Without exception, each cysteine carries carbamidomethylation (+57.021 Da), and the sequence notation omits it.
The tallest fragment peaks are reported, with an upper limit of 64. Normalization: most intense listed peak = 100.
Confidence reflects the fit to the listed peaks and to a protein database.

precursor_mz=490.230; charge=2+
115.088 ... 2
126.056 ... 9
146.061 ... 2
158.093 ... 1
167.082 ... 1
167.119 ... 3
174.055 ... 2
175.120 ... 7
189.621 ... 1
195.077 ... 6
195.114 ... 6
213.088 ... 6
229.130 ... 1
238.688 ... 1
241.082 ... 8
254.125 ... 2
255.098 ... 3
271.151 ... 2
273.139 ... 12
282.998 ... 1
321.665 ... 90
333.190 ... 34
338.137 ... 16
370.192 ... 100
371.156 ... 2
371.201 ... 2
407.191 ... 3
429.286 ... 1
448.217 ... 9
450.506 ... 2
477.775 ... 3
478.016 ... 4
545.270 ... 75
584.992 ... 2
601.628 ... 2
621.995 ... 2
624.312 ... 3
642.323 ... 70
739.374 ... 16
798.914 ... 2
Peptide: [-17.0265]-QEPPPDGTR
Est. probability: 0.99
Modifications: cyclisation to pyroglutamate on the N-terminus
Chemical formula: C41H62N12O16
Calculated mass: 978.4407 Da
Backbone bonds with an ion: 6 of 8
Protein match: N-terminal kinase-like protein (SCYL1, Q96KG9)
Protein positions: 712-720
Protein's organism: Homo sapiens
Observed mass: 978.445 Da
Order taken from the database: Q1-E2, G7-T8
Assignments: 158.09 y1-NH3; 167.12 internal-PP-CO; 175.12 y1; 195.11 internal-PP; 213.09 a2; 241.08 b2; 273.14 y5 2+; 321.67 y6 2+; 333.19 y3; 338.14 b3; 370.19 y7 2+; 371.16 internal-PDGT; 407.19 internal-PPPD; 448.22 y4; 545.27 y5; 624.31 y6-H2O; 642.32 y6; 739.37 y7

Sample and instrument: Derived from Homo sapiens. How were the ions fragmented? By HCD.